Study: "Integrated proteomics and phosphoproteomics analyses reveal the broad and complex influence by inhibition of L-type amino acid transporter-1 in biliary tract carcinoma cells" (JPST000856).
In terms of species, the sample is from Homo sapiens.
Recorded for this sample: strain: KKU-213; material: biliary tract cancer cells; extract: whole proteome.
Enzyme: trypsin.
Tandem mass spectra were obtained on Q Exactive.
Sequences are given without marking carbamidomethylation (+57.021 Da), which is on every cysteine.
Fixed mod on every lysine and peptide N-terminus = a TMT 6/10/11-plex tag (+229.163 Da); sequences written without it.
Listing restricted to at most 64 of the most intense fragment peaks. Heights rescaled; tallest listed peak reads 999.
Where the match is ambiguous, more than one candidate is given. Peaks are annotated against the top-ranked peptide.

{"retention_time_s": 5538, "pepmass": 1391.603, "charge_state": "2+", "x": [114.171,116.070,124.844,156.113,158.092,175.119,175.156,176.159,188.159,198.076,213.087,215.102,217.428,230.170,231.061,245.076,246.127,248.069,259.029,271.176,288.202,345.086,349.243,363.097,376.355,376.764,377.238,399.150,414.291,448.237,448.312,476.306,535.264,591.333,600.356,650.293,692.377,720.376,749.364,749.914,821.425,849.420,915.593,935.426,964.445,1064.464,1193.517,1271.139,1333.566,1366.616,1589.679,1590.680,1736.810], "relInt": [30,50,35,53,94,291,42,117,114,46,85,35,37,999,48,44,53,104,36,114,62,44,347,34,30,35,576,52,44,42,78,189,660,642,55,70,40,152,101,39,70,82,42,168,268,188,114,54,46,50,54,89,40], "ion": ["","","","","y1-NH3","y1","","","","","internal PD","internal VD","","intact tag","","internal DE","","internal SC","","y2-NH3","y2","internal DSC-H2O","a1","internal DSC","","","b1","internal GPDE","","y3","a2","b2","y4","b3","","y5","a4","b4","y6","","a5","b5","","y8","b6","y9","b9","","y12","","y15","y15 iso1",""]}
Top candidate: FVDEEDGGDGQAGPDEGEVDSCLR, 0.99
PTMs: only the fixed ones; Chemical formula: C110[13C]4H173N30[15N]O48S; Monoisotopic mass: 2781.1875 Da; Matched intensity: 85%; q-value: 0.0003; Neutral mass: 2781.191 Da; Stretches of unproven order: G7-D9, G10-A12, G13-D15, G17-E18